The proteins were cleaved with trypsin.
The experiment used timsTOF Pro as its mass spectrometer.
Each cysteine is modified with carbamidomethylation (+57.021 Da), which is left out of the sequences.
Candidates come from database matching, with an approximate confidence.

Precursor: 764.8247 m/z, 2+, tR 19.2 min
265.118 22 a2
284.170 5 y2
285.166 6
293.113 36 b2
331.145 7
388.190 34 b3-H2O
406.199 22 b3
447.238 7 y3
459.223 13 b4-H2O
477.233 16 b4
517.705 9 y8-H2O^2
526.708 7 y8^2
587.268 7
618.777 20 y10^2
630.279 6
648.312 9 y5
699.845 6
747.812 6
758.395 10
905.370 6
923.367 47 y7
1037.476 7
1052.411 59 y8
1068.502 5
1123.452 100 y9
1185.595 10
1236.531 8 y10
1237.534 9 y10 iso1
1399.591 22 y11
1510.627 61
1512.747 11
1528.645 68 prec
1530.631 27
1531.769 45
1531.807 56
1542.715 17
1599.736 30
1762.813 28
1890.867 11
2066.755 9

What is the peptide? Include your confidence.
1. EYLAECDNSYHK, 99%

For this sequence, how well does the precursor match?
By calculation the m/z is 764.8223, which means an error of +3.2 ppm.

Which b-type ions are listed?
b2, b3 and b4.